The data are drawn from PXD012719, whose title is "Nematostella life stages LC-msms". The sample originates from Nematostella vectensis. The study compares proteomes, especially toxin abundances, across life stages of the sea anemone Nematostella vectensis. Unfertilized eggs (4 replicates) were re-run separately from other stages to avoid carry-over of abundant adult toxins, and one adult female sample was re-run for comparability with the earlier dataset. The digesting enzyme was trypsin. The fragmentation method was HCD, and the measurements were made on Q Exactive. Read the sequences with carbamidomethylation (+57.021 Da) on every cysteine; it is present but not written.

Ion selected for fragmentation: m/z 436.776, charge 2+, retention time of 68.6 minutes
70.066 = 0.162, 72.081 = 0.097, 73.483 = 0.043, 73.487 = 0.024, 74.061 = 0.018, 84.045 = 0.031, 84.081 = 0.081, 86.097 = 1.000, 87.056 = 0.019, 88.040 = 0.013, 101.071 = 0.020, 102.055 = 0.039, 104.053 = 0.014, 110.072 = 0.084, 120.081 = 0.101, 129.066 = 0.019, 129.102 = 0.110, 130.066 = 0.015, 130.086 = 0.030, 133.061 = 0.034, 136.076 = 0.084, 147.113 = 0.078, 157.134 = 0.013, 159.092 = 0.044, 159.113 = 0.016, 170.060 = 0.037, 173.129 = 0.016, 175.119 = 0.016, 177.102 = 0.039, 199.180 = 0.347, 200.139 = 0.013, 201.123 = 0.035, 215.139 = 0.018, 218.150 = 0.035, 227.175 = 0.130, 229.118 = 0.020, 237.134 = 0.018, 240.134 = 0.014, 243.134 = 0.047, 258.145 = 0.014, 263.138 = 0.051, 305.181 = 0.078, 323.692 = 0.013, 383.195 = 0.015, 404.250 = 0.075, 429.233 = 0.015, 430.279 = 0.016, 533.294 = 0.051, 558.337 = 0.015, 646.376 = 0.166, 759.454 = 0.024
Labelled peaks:
immonium V	72.081
immonium E-18	84.045
immonium K-17	84.081
immonium L/I	86.097
immonium E	102.055
y1-18	129.102
y1-17	130.086
y1	147.113
a2	199.180
y2-18	200.139
y2-17	201.123
internal LE-28	215.139
y2	218.150
b2	227.175
internal EV	229.118
internal LE	243.134
y5-18(2+)	258.145
y3	305.181
y6(2+)	323.692
y4	404.250
internal LEVS	429.233
y5	533.294
y6	646.376
y7	759.454
Proposed sequence: LLLEVSAK
How sure: near certain
Other contenders: none found
PTMs: none | Elemental formula: C40H73N9O12 | Theoretical neutral mass: 871.5379 Da | Explained intensity: 73% | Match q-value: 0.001 | Residues whose order the peaks leave open: none